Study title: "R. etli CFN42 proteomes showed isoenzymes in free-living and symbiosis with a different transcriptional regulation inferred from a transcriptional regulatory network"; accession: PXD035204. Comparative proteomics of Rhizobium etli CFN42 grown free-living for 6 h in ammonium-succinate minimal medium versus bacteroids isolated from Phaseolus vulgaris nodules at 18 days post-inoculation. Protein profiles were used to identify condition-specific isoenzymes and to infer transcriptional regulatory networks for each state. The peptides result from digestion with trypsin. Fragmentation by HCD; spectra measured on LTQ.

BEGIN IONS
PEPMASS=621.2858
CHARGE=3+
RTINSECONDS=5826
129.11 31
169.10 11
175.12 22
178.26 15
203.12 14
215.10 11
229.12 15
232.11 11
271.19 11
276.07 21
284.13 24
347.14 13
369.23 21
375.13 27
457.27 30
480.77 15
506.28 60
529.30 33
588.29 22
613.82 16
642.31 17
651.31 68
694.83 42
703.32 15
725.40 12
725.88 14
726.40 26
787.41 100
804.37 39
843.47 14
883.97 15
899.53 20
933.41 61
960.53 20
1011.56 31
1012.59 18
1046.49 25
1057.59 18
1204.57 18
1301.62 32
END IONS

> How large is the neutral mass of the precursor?
1860.836 Da = 3 × (m/z − 1.00728).

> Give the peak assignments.
175.12 = y1 | 588.29 = y4 | 703.32 = y5 | 804.37 = y6 | 933.41 = y7 | 1046.49 = y8 | 1204.57 = y10 | 1301.62 = y11 | 651.31 = y11++ | 694.83 = y12++ | 215.10 = b2 | 375.13 = b3 | 642.31 = y11-H2O++ | 347.14 = a3 | 276.07 = internal N[Deamidated]C[Carbamidomethyl]

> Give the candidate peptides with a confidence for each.
VN[Deamidated]C[Carbamidomethyl]VSPGTIETDFHER, probability 0.98